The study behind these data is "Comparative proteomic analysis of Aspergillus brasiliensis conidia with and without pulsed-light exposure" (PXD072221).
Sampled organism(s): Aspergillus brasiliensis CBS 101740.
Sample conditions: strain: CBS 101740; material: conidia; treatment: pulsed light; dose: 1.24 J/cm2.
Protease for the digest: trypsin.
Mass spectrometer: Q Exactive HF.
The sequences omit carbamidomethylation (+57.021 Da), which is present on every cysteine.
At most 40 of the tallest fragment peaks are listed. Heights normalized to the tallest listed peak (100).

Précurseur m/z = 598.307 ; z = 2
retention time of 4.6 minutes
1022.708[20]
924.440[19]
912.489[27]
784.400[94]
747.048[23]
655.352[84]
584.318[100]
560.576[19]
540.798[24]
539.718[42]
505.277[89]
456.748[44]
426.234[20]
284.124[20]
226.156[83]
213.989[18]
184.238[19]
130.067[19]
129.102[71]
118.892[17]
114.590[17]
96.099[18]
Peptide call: DAPKEAPSQPR
Posterior probability: 0.99
PTMs: none; Elemental formula: C50H82N16O18; Calculated mass: 1194.5993 Da; Matched intensity: 68%; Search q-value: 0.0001; Protein match: Hyaluronan/mRNA-binding protein domain-containing protein (ASPBRDRAFT_51804, A0A1L9UWQ5); Neutral mass: 1194.599 Da; Order taken from the database: P7-Q9, P10-R11
Assignments: int. PK = 226.16 | b(3)+ = 284.12 | int. APKE = 426.23 | y(8)++ = 456.75 | y(9)++ = 505.28 | y(10)++ = 540.80 | y(5)+ = 584.32 | y(6)+ = 655.35 | y(7)+ = 784.40 | y(8)+ = 912.49 | b(9)+ = 924.44